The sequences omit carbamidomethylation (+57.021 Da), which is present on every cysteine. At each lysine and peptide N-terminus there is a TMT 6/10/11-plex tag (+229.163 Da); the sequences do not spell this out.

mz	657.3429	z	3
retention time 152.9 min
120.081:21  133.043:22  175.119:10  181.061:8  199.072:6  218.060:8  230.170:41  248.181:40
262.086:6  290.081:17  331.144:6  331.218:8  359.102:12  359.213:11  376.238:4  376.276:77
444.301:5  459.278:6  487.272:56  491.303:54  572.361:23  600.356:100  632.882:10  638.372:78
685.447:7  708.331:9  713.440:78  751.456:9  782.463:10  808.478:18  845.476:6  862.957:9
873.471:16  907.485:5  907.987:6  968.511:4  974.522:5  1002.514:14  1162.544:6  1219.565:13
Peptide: EQLICECGLFDK
How sure: 0.99
Alternatives: none close
Mods: only the fixed ones; Molecular formula: C80[13C]8H142N18[15N]2O26S2; Theoretical neutral mass: 1969.0055 Da; Precursor error: +0.7 ppm; Matched intensity: 84%; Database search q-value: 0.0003; Protein: Polyunsaturated fatty acid 5-lipoxygenase (ALOX5, P09917); Organism: Homo sapiens; Measured neutral mass: 1969.007 Da; Order taken from the database: none
Fragment annotation: 120.081 imm F, 133.043 imm C(cam), 218.060 internal CG, 230.170 whole tag, 262.086 internal CE-CO, 290.081 internal CE, 331.144 internal CGL, 331.218 a1, 359.213 b1, 376.276 y1, 459.278 a2, 487.272 b2, 491.303 y2, 572.361 a3, 600.356 b3, 638.372 y3, 685.447 a4, 713.440 b4, 751.456 y4, 808.478 y5, 845.476 a5, 873.471 b5, 968.511 y6, 974.522 a6, 1002.514 b6, 1162.544 b7, 1219.565 b8

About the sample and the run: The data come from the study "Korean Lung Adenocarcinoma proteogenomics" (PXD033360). Source species: Homo sapiens. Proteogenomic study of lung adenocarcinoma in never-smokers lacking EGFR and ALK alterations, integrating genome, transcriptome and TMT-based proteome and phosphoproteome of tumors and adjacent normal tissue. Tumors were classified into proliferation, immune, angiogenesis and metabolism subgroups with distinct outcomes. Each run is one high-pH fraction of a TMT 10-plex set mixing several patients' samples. Recorded for this sample: material: lung tissue; clinical group: never-smoker lung adenocarcinoma without EGFR or ALK alteration; extract: tryptic peptides, high-pH reversed-phase fraction, global proteome; fraction: 10. Protein digestion was performed with trypsin. The measurements used Q Exactive as the mass spectrometer and HCD for fragmentation.